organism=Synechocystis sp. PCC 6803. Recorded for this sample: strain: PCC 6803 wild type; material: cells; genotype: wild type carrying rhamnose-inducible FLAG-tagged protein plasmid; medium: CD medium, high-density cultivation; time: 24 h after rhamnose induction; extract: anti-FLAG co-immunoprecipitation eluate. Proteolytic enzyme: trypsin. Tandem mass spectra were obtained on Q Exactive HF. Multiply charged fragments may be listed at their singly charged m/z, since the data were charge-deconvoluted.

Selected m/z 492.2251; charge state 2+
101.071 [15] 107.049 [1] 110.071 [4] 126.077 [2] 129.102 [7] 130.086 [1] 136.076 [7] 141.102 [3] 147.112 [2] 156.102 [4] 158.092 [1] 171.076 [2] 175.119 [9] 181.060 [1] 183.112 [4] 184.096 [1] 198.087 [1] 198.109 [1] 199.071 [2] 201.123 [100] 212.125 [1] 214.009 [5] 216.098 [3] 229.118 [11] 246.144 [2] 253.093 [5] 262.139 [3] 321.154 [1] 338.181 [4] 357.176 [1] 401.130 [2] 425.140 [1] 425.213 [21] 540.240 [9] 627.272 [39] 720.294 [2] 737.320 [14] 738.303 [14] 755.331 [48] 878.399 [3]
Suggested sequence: DIQSDSYR - secure, 99%
Monoisotopic mass: 982.4356 Da; Explained intensity: 83%; Backbone bonds with an ion: 6 of 7; Protein: Sll1734 protein (sll1734, P73393); Organism: Synechocystis sp.; Measured neutral mass: 982.436 Da
Peak identities:
101.07 imm Q
136.08 imm Y
158.09 y1-NH3
175.12 y1
198.09 internal-QS-H2O
201.12 a2
216.10 internal-QS
229.12 b2
321.15 y2-NH3
338.18 y2
357.18 b3
425.21 y3
540.24 y4
627.27 y5
737.32 y6-H2O
738.30 y6-NH3
755.33 y6